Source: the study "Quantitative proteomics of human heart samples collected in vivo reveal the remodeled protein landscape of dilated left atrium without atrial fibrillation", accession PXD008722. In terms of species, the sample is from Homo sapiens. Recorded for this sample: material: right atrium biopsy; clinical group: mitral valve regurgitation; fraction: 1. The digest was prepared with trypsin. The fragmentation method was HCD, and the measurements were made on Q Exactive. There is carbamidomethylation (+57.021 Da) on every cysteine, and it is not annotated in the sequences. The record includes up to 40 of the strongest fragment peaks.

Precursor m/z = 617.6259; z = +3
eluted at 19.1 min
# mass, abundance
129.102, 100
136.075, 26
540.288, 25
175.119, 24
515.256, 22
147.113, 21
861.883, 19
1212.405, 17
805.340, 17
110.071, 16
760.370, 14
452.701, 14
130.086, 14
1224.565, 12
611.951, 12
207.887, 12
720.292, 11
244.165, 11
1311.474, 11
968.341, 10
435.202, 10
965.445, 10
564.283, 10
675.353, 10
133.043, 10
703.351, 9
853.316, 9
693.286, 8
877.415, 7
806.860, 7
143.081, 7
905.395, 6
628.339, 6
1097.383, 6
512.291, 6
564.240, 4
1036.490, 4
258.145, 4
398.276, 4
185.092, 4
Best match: KLGLKVDEDCEECQK (secure)
Formula: C75H127N21O29S2; Monoisotopic mass: 1849.8550 Da; Precursor error: +0.5 ppm; Intensity explained: 52%; Backbone bonds with an ion: 12 of 14; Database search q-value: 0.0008; Stretches of unproven order: G3-L4, C13-Q14
Assigned peaks: 129.10 y1-H2O+, 147.11 y1+, 861.88 y14++, 1212.41 y9+, 805.34 y13++, 130.09 y1-NH3+, 611.95 p-NH3+++, 720.29 y11++, 1311.47 y10+, 968.34 y7+, 435.20 y3+, 133.04 imm(C(cam)), 853.32 y6+, 693.29 y5+, 1097.38 y8+, 564.24 y4+, 258.15 y2-NH3+, 398.28 internal-GLKV